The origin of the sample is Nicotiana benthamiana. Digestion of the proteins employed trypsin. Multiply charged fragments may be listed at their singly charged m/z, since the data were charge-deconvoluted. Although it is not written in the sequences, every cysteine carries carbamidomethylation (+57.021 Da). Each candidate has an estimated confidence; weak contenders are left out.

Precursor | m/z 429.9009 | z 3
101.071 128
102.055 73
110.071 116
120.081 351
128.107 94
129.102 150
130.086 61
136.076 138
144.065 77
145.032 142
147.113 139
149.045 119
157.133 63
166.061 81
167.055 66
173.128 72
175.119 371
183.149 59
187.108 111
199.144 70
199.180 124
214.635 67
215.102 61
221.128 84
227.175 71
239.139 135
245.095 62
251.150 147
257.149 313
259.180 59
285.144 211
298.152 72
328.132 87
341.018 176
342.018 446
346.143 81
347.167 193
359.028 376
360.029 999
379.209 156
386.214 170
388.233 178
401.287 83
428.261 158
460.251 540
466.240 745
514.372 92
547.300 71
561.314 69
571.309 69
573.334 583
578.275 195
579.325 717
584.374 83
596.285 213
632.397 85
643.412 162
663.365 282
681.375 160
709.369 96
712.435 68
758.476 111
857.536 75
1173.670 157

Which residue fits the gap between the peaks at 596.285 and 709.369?
Spacing 113.084 -> leucine or isoleucine (L/I), residue mass 113.084.

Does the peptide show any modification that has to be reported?
Yes, report oxidation on M4.

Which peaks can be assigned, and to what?
y1 +R (175.119) | y3 +GF (379.209) | y4 +S (466.240) | y5 +I (579.325) | b2 +IH (251.150) | b5 +PM(ox)T (596.285) | b6 +I (709.369) | y5-H2O (561.314) | b5-H2O (578.275) | a6 (681.375) | internal PM(ox)T-H2O (328.132) | internal PM(ox)T (346.143) | H immonium (110.071) | F immonium (120.081)

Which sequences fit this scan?
1. IHPM(ox)TIISGFR (confidence 99%)